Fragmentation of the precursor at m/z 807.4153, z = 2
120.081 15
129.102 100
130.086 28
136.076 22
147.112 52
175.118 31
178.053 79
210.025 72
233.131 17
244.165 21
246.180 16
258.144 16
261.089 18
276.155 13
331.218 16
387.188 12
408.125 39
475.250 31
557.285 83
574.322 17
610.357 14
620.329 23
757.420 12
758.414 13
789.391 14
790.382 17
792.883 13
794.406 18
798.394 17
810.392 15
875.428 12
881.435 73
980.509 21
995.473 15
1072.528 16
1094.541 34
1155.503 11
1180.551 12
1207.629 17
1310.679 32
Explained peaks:
  129.102 y1-18
  147.112 y1
  130.086 y1-17
  798.394 precursor-18(2+)
  246.180 y2
  810.392 b6
  995.473 b8
  120.081 immonium F
  1180.551 b10
Top candidate: MFDRIFGQANTSVK (confidence 90%)
Mods: none; Chemical formula: C71H112N20O21S; Calculated mass: 1612.8032 Da; Error: +8.0 ppm; Intensity explained: 25%; Cleavages seen: 5 of 13; Protein match: Long-chain-fatty-acid--CoA ligase 1 (Acsl1, P18163); Position in protein: 374-387; Measured neutral mass: 1612.816 Da

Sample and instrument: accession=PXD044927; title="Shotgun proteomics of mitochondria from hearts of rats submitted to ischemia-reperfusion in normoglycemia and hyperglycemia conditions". The sample comes from Rattus norvegicus. Digestion of the proteins employed trypsin. Mass spectrometer used: Q Exactive HF.